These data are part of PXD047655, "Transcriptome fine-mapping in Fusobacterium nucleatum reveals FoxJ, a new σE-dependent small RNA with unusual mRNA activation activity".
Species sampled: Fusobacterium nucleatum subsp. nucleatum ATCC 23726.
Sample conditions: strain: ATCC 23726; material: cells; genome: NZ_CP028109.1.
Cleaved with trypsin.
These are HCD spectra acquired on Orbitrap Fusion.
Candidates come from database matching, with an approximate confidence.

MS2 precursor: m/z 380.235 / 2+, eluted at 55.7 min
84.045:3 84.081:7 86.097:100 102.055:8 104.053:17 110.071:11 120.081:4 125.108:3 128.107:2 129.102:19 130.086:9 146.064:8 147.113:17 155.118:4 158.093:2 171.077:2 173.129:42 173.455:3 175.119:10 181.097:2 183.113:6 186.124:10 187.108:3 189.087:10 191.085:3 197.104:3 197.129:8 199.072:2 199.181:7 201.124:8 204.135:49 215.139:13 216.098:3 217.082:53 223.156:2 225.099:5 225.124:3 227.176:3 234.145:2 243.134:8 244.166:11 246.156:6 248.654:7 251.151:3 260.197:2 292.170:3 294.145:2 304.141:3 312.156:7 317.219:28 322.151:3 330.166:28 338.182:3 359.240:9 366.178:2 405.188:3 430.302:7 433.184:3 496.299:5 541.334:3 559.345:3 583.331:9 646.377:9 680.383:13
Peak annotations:
y1 +K: 147.113
y2 +G: 204.135
y3 +L: 317.219
y4 +L: 430.302
y5 +E: 559.345
y6 +S: 646.377
b2 +LS: 201.124
b3 +E: 330.166
y1-H2O: 129.102
y1-NH3: 130.086
y2-H2O: 186.124
y2-NH3: 187.108
y5-H2O: 541.334
b2-H2O: 183.113
b3-H2O: 312.156
a2: 173.129
int SE-CO: 189.087
int SE-H2O: 199.072
int LL-CO: 199.181
int EL-CO: 215.139
int SE: 217.082
int EL-H2O: 225.124
int LL: 227.176
int EL: 243.134
immonium E-H2O: 84.045
immonium K-NH3: 84.081
immonium L/I: 86.097
immonium E: 102.055
Sequence: LSELLGK
Match probability: 85%
Other candidates: ISELIGK (10%)
Mass alone cannot separate the I and L versions.
Elemental formula: C34H62N8O11; Monoisotopic mass: 758.4538 Da; Share of listed intensity explained: 72%; Bond coverage: 6 of 6; Protein: Phosphoglycerate kinase (pgk, Q8RFN7); Species: Fusobacterium nucleatum; Observed mass: 758.455 Da; Residues the ladder does not order: none
Likely interfering peptide: MSLEPSHLAR, charge 3, m/z 380.87; its peaks: y1 175.119, y2 246.156, y3 359.240, y4 496.299, y5 583.331, y6 680.383